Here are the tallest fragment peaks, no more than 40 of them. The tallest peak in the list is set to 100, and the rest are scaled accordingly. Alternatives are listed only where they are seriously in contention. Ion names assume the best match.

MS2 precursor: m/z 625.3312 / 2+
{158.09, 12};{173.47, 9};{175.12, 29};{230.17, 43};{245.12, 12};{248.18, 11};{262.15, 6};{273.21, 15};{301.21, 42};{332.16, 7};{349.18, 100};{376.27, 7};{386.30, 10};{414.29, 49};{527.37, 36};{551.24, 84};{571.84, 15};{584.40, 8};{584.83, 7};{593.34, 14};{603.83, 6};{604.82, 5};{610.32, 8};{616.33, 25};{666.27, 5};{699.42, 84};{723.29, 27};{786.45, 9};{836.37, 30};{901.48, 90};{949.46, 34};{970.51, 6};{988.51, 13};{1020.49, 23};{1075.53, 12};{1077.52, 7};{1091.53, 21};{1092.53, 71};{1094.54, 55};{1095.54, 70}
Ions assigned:
175.12: y1 +R
262.15: y2 +S
349.18: y3 +S
551.24: y5 +SD
666.27: y6 +D
723.29: y7 +G
836.37: y8 +I
949.46: y9 +L
301.21: b1 +(tmt)-A
414.29: b2 +L
527.37: b3 +I
584.40: b4 +G
699.42: b5 +D
786.45: b6 +S
901.48: b7 +D
988.51: b8 +S
158.09: y1-17
245.12: y2-17
332.16: y3-17
970.51: b8-18
273.21: a1
386.30: a2
616.33: precursor-18^2
230.17: cleaved tag
Proposed peptides:
  (tmt)-ALIGDSDSSR	99%
PTMs: a TMT 6/10/11-plex tag on the N-terminus
Calculated monoisotopic mass: 1248.6513 Da
Mass error: -2.7 ppm
Matched intensity: 69%
Backbone bonds with an ion: 9 of 9
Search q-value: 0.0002
Protein: MIF4G domain-containing protein (CTHT_0071550, G0SFP0)
Species: Chaetomium thermophilum
Observed mass: 1248.648 Da
Residues whose order the peaks leave open: none

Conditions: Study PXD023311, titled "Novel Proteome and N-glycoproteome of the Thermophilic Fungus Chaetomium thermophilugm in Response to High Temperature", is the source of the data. Sample source (organism): Thermochaetoides thermophila. Sample conditions: strain: CGMCC 3.17990; material: mycelium; medium: CCM medium; time: 3 days growth; temperature: 30, 50 and 55 °C mixed in one TMT set; fraction: 10. The peptides come from proteins digested with trypsin. The peptide ions were fragmented by HCD; the mass spectrometer was Q Exactive Plus.